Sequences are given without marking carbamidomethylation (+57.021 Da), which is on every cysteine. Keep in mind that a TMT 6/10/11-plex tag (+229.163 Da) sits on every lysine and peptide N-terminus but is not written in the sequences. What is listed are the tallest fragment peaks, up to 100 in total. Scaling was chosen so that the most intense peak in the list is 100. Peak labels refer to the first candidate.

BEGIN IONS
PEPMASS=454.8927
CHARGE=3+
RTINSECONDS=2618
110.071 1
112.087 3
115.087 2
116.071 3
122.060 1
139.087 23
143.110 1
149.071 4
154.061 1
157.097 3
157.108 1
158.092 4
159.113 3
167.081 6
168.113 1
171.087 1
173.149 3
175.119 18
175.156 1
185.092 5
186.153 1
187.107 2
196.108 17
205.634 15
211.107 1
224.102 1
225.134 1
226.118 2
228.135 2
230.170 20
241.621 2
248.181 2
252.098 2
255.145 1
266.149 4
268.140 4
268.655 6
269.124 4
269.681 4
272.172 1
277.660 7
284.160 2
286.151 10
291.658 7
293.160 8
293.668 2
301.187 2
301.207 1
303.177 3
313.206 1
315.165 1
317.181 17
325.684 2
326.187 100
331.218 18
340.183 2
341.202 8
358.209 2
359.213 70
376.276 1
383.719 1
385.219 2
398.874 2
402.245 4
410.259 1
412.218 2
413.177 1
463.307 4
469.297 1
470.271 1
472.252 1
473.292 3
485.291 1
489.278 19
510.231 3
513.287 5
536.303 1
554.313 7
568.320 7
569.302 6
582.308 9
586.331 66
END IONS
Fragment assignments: 175.119 y1+, 303.177 y2+, 402.245 y3+, 489.278 y4+, 586.331 y5+, 293.668 y5++, 359.213 b1+, 513.287 b3+, 157.108 y1-H2O+, 158.092 y1-NH3+, 286.151 y2-NH3+, 385.219 y3-NH3+, 472.252 y4-NH3+, 568.320 y5-H2O+, 569.302 y5-NH3+, 582.308 b4-H3PO4+, 331.218 a1+, 485.291 a3+, 157.097 internal-PS-CO, 159.113 internal-SV-CO, 167.081 internal-PS-H2O, 185.092 internal-PS, 187.107 internal-SV, 228.135 internal-VQ, 266.149 internal-PSV-H2O, 284.160 internal-PSV, 315.165 internal-SVQ, 412.218 internal-PSVQ, 112.087 R-NH3 immonium, 230.170 tag ion
Sequence: EPGS(+79.97)PPSVQR
Posterior probability: 99%
Formula: C52[13C]4H93N15[15N]O21P
Calculated mass: 1361.6543 Da
Error: +1.4 ppm
Bonds covered: 7 of 9
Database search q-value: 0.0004
Protein: Coiled-coil domain-containing protein 86 (CCDC86, Q9H6F5)
Position in protein: 44-53
Measured neutral mass: 1361.656 Da

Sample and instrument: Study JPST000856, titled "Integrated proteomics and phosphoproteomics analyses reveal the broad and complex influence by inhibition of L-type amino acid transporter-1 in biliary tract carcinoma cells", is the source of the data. Taxonomy: Homo sapiens. Conditions of this sample: strain: KKU-055; material: biliary tract cancer cells; extract: IMAC phosphopeptide enrichment. The digesting enzyme was trypsin. The instrument was Q Exactive.